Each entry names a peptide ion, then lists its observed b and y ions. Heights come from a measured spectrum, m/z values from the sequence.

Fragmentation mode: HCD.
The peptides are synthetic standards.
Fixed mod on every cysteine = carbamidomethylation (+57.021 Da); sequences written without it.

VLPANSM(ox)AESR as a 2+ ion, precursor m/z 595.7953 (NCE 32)
175.119 1 y1
213.160 7 b2
262.151 7 y2
310.213 1 b3
348.653 1 y6²⁺
381.250 1 b4
391.194 1 y3
405.674 1 y7²⁺
441.193 1 y8²⁺
462.231 4 y4
489.719 100 y9²⁺
546.261 3 y10²⁺
609.266 3 y5
696.298 6 y6
810.341 16 y7
881.378 11 y8
978.431 21 y9
1091.515 1 y10

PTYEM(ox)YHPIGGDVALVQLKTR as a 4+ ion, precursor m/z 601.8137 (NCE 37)
175.119 69 y1
199.108 34 b2
259.176 5 y4²⁺
276.167 14 y2
323.206 7 y5²⁺
362.171 6 b3
372.740 18 y6²⁺
404.262 41 y3
469.689 5 b7²⁺
491.214 6 b4
517.346 55 y4
574.758 10 b9²⁺
603.268 4 b10²⁺
628.870 6 y12²⁺
631.779 4 b11²⁺
638.249 8 b5
645.404 100 y5
685.412 6 y13²⁺
689.293 78 b12²⁺
733.938 9 y14²⁺
738.827 21 b13²⁺
744.473 74 y6
774.345 15 b14²⁺
857.557 29 y7
928.594 23 y8
938.371 11 b7
1256.732 11 y12
1466.869 8 y14
1547.683 4 b14

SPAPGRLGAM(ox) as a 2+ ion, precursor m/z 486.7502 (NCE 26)
166.053 4 y1
185.092 30 b2
237.090 1 y2
256.129 39 b3
294.112 1 y3
353.182 1 b4
359.189 38 y7²⁺
394.708 22 y8²⁺
404.227 1 b9²⁺
407.196 1 y4
443.234 18 y9²⁺
563.297 1 y5
566.305 1 b6
620.318 7 y6
679.389 1 b7
717.371 100 y7
736.410 1 b8
788.408 28 y8
807.447 3 b9
885.461 1 y9

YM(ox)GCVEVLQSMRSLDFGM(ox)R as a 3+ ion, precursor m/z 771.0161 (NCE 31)
175.119 14 y1
311.106 31 b2
368.127 11 b3
526.244 35 y4
528.158 4 b4
608.284 4 y10²⁺
672.313 12 y11²⁺
728.855 20 y12²⁺
778.390 20 y13²⁺
842.911 44 y14²⁺
892.445 30 y15²⁺
972.460 19 y16²⁺
1000.971 100 y17²⁺
1074.489 8 y18²⁺

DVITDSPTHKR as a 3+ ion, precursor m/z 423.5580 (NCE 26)
175.119 2 y1
215.103 20 b2
303.214 1 y2
319.690 3 y5²⁺
328.187 2 b3
363.206 15 y6²⁺
420.720 11 y7²⁺
429.234 1 b4
440.273 1 y3
471.244 55 y8²⁺
527.786 100 y9²⁺
541.320 1 y4
638.373 8 y5
725.405 4 y6
840.432 8 y7
941.480 4 y8

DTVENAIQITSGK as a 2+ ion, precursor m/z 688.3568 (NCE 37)
147.113 27 y1
204.134 32 y2
217.082 71 b2
291.166 58 y3
316.150 13 b3
392.214 100 y4
445.193 4 b4
505.298 56 y5
630.273 18 b6
633.357 50 y6
746.441 49 y7
817.478 25 y8
931.521 38 y9
1060.563 40 y10
1159.632 7 y11

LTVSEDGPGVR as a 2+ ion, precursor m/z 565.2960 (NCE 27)
175.119 4 y1
215.139 37 b2
274.187 1 y2
314.207 2 b3
331.209 1 y3
365.180 1 y7²⁺
401.239 4 b4
408.696 2 y8²⁺
428.262 6 y4
458.230 16 y9²⁺
485.283 26 y5
508.754 5 y10²⁺
530.282 1 b5
600.310 25 y6
645.309 2 b6
702.330 1 b7
729.353 25 y7
799.383 2 b8
816.385 100 y8
856.405 1 b9
915.453 69 y9
955.473 1 b10
1016.501 14 y10

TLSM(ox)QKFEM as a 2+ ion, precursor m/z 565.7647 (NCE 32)
150.058 60 y1
215.139 74 b2
279.101 7 y2
302.171 11 b3
415.183 5 y6²⁺
426.169 9 y3
449.206 4 b4
458.699 7 y7²⁺
491.239 29 b8²⁺
554.264 36 y4
577.265 6 b5
682.323 28 y5
705.360 8 b6
829.358 18 y6
916.390 100 y7
981.471 11 b8
1029.474 3 y8

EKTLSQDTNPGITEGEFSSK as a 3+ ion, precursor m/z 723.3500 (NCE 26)
147.113 7 y1
234.145 4 y2
258.145 4 b2
321.177 8 y3
359.193 4 b3
442.703 12 y8²⁺
468.245 7 y4
472.277 4 b4
499.245 2 y9²⁺
509.246 5 b9²⁺
559.309 2 b5
576.283 99 y11²⁺
586.283 18 b11²⁺
597.288 6 y5
633.304 8 y12²⁺
642.825 8 b12²⁺
654.309 48 y6
687.367 6 b6
693.349 11 b13²⁺
783.352 35 y7
802.394 7 b7
805.371 3 y15²⁺
884.400 100 y8
903.442 12 b8
997.484 19 y9
1017.485 35 b9
1054.505 14 y10
1151.558 25 y11
1171.559 13 b11
1284.643 4 b12

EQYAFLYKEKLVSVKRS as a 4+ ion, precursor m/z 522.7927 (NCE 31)
106.050 12 y1
245.161 3 y4²⁺
258.108 7 b2
262.151 2 y2
288.677 8 y5²⁺
338.211 10 y6²⁺
390.246 9 y3
391.915 5 y10³⁺
394.753 9 y7²⁺
446.270 18 y11³⁺
483.964 54 y12³⁺
489.314 11 y4
532.987 92 y13³⁺
556.666 99 y14³⁺
576.346 52 y5
587.369 30 y10²⁺
611.021 100 y15³⁺
653.707 6 y16³⁺
668.901 54 y11²⁺
675.415 22 y6
707.374 3 b11²⁺
725.443 37 y12²⁺
788.499 8 y7
798.977 32 y13²⁺
834.496 16 y14²⁺
1045.636 3 y9

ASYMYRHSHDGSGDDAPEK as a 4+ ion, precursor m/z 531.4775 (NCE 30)
147.113 15 y1
159.076 28 b2
187.108 12 y3²⁺
276.155 8 y2
373.208 66 y3
444.245 31 y4
503.222 4 y14³⁺
557.577 6 y15³⁺
559.272 21 y5
560.555 12 b15³⁺
564.234 6 y11²⁺
601.257 24 y16³⁺
607.750 4 y12²⁺
624.764 8 b10²⁺
655.611 100 y17³⁺
674.299 10 y6
684.622 96 y18³⁺
725.302 7 b13²⁺
731.321 8 y7
782.815 16 b14²⁺
840.329 64 b15²⁺
875.374 8 y9
875.847 4 b16²⁺
901.382 7 y16²⁺
990.401 7 y10

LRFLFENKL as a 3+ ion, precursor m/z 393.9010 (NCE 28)
132.102 4 y1
209.134 1 b3²⁺
260.197 19 y2
270.192 29 b2
325.679 6 y5²⁺
374.240 21 y3
417.261 57 b3
503.282 27 y4
524.801 2 b8²⁺
530.345 100 b4
533.806 3 y8²⁺
650.351 20 y5
677.413 15 b5
806.456 1 b6